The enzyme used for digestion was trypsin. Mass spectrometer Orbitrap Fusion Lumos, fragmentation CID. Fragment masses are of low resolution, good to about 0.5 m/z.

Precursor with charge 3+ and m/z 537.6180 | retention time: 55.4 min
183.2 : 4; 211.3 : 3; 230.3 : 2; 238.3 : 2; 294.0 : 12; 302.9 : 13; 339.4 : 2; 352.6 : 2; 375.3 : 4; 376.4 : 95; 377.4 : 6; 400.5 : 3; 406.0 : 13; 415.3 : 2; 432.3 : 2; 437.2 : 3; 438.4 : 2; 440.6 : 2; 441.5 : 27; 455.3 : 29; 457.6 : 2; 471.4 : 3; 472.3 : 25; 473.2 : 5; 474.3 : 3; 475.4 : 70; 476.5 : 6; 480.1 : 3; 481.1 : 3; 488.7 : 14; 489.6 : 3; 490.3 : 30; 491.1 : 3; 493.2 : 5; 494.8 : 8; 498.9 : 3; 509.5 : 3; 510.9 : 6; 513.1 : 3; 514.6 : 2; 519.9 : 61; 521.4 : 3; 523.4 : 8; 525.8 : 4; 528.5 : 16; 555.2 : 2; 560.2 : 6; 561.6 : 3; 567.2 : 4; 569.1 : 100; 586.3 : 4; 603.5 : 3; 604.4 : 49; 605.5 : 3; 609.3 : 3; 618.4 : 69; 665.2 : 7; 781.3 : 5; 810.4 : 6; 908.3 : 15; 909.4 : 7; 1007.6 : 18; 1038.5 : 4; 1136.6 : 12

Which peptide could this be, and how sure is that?
- (+229.16)-LEPGS(+79.97)DVEVK(+229.16) - 0.99

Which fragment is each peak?
302.9 = y3++ | 376.4 = y1 | 377.4 = y1 iso1 | 406.0 = b6-H3PO4++ | 472.3 = b2 | 473.2 = b2 iso1 | 475.4 = y2 | 476.5 = y2 iso1 | 519.9 = b8-H3PO4++ | 521.4 = y8-H3PO4++ | 569.1 = b8++ | 604.4 = y3 | 605.5 = y3 iso1 | 618.4 = b9++ | 810.4 = b6-H3PO4 | 908.3 = b6 | 1007.6 = b7 | 1038.5 = b8-H3PO4 | 1136.6 = b8